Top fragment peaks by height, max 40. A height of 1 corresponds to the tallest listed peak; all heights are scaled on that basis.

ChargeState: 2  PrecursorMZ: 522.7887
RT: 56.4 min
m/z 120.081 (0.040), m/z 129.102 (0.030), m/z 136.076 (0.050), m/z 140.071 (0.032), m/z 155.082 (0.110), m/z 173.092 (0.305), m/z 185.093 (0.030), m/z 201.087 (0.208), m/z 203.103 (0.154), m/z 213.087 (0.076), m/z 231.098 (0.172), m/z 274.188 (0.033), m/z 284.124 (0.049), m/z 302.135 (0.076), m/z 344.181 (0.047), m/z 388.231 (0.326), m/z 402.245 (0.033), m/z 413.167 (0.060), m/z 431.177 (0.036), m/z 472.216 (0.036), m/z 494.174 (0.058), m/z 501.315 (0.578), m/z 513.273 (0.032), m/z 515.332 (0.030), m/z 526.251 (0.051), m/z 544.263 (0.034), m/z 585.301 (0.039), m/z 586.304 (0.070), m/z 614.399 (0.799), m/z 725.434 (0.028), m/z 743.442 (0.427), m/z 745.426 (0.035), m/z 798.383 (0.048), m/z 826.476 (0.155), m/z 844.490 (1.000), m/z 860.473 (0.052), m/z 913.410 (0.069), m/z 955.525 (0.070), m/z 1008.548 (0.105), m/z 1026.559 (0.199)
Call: AETELINRV (confident, 99%)
Modified residues: none
Formula: C44H77N13O16
Monoisotopic mass: 1043.5611 Da
Backbone bonds with an ion: 6 of 8
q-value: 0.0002
Neutral mass: 1043.563 Da
Fragment annotation:
* 173.092 = a2
* 201.087 = b2
* 203.103 = internal ET-CO
* 213.087 = internal ET-H2O
* 231.098 = internal ET
* 274.188 = y2
* 284.124 = b3-H2O
* 302.135 = b3
* 344.181 = internal TEL
* 388.231 = y3
* 413.167 = b4-H2O
* 431.177 = b4
* 501.315 = y4
* 526.251 = b5-H2O
* 544.263 = b5
* 614.399 = y5
* 725.434 = y6-H2O
* 743.442 = y6
* 826.476 = y7-H2O
* 844.490 = y7
* 955.525 = y8-H2O

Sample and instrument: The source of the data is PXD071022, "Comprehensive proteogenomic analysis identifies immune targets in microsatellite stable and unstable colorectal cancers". Species of origin: Homo sapiens. Conditions of this sample: material: primary tumor tissue (large intestine); clinical group: mucinous adenocarcinoma; extract: HLA class I peptides (W6/32 immunoprecipitation). Sample preparation did not include digestion with a protease. Mass spectrometer: Orbitrap Ascend.